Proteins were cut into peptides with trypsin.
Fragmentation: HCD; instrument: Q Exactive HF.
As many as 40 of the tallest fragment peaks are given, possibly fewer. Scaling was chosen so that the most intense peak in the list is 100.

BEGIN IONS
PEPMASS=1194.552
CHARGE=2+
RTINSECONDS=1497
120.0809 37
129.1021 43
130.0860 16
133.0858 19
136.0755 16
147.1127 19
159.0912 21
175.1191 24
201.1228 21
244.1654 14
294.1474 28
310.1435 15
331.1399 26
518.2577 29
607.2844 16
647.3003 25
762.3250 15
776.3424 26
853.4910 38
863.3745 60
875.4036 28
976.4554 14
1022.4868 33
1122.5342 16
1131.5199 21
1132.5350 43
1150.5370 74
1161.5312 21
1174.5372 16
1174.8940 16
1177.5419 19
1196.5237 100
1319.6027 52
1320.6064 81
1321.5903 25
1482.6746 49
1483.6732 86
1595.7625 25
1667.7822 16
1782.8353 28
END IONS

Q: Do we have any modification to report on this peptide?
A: No, nothing to report.

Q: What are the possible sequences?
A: WGSLYDALYGTNAISEENGAEK
Conf.: 99%

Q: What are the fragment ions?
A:
147.11 y1
518.26 y5
647.30 y6
776.34 y7
863.37 y8
976.46 y9
1161.53 y11
1319.60 y13
1482.67 y14
1595.76 y15
331.14 b3
607.28 b5
129.10 y1-H2O
130.09 y1-NH3
136.08 Imm-Y
159.09 Imm-W
1320.61 y13 M+1
1483.67 y14 M+1

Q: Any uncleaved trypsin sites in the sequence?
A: Missed sites: 0.

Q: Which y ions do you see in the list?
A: y1, y5, y6, y7, y8, y9, y11, y13, y14 and y15.

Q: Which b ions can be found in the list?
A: b3 and b5.